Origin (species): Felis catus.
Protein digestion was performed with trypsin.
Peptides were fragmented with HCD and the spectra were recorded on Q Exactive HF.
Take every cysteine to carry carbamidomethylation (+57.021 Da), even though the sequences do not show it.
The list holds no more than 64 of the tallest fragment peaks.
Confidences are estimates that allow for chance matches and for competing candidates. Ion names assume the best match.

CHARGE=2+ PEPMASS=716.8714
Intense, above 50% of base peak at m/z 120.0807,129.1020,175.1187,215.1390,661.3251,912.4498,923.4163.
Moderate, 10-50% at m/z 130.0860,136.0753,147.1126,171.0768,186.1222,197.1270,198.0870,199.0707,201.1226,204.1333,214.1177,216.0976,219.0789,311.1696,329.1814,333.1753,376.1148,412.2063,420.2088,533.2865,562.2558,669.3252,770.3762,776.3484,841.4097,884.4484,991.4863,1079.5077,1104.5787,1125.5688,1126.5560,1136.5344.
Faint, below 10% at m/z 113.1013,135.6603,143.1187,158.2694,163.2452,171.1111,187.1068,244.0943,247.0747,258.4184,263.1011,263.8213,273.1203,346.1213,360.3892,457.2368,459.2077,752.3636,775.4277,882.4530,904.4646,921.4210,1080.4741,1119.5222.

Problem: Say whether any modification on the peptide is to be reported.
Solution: Negative.

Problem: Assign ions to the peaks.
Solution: y1 at 147.1126, y2 at 204.1333, y3 at 333.1753, y4 at 420.2088, y5 at 533.2865, y7 at 775.4277, y8 at 904.4646, y9 at 991.4863, y10 at 1104.5787, b2 at 216.0976, b3 at 329.1814, y1-H2O at 129.1020, y1-NH3 at 130.0860, y2-H2O at 186.1222, y2-NH3 at 187.1068, b2-H2O at 198.0870, b2-NH3 at 199.0707, b3-H2O at 311.1696, b8-H2O at 882.4530, SEE internal at 346.1213, ISEE internal at 459.2077

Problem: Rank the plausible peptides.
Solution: QSIISEELISEGK - 0.99